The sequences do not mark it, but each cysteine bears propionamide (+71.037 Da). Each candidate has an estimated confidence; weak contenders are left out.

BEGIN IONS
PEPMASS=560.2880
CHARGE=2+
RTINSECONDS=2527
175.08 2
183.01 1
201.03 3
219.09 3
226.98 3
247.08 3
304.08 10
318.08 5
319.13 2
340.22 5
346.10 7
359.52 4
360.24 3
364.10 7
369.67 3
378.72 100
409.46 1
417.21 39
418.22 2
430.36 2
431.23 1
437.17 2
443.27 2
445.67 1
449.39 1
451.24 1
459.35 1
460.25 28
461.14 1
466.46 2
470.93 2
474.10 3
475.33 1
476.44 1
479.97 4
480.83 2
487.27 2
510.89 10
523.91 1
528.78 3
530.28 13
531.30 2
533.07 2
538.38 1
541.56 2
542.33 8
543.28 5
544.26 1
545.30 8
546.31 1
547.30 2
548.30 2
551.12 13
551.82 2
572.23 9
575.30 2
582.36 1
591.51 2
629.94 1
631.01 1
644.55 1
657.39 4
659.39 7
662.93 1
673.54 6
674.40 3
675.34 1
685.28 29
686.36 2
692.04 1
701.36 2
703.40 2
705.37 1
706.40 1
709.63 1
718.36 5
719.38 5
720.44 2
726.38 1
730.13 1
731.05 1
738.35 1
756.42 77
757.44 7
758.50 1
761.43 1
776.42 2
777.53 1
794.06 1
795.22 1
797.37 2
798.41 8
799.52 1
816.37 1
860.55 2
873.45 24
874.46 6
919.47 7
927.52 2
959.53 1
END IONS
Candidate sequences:
1) EAYPEILER, 99%
Modifications: none
Theoretical neutral mass: 1118.5608 Da
Mass error: +0.6 ppm
Cleavages seen: 7 of 8
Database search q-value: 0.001
Neutral mass: 1118.561 Da
Peak identities: 378.72 [y6^2+]; 756.42 [y6]; 417.21 [y3]; 685.28 [b6-H2O]; 460.25 [y7^2+]; 530.28 [y4]; 551.12 [precursor-H2O^2+]; 304.08 [y2]; 572.23 [b5-H2O]; 798.41 [b7-H2O]; 919.47 [y7]; 757.44 [y6 13C]; 346.10 [b3-H2O]; 364.10 [b3]; 659.39 [y5]; 201.03 [b2]; 686.36 [b6-H2O 13C]; 927.52 [b8-H2O]; 175.08 [y1]; 531.30 [y4 13C]; 418.22 [y3 13C]; 799.52 [b7-H2O 13C]

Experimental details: Recorded for this sample: run type: fraction series; organism: Methanosaeta and Candidatus Velamenicoccus archaeovorus (enrichment culture); material: cells; medium: methanogenic medium with limonene as carbon source; extract: 10 000 S pellet (10kS cells); fraction: gel slice 02. The peptides come from proteins digested with trypsin. Precursors were fragmented using CID; instrument: LTQ Orbitrap Velos. Fragment masses are of low resolution, good to about 0.5 m/z.